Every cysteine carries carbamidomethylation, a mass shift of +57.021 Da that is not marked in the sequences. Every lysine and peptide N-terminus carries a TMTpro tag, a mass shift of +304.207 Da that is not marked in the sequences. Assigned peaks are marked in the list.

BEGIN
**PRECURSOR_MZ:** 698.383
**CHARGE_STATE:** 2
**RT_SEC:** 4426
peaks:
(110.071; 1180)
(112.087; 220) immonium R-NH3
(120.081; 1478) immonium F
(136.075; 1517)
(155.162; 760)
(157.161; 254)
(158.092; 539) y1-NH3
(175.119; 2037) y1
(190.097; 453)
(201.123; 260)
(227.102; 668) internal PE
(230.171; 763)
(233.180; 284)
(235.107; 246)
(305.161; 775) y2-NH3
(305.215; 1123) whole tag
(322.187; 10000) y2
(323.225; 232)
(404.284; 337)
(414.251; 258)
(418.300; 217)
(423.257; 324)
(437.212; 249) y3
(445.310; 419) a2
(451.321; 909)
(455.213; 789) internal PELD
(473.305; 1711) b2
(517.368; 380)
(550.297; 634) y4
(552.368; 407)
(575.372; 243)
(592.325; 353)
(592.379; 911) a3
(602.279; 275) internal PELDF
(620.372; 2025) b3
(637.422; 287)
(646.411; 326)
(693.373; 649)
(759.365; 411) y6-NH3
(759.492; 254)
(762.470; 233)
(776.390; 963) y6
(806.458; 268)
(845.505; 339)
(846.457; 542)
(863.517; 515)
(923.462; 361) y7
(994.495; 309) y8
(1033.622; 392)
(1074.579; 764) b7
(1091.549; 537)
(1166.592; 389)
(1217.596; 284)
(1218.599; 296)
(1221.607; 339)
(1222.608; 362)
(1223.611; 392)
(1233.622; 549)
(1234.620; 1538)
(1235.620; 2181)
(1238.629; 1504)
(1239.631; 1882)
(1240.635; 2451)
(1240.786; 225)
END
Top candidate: PAFPELDFR - 99%
Mods: only the fixed ones
Molecular formula: C60[13C]7H99N13[15N]2O17
Matched intensity: 51%
Cleavages seen: 7 of 8
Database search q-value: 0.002
From protein: Nucleotidyltransferase MB21D2 (MB21D2, Q8IYB1)
Measured neutral mass: 1394.751 Da
Residues whose order the peaks leave open: P4-E5

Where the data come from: This one is from Homo sapiens. Sample conditions: material: cells. Digestion protease: trypsin. The fragments were produced by HCD.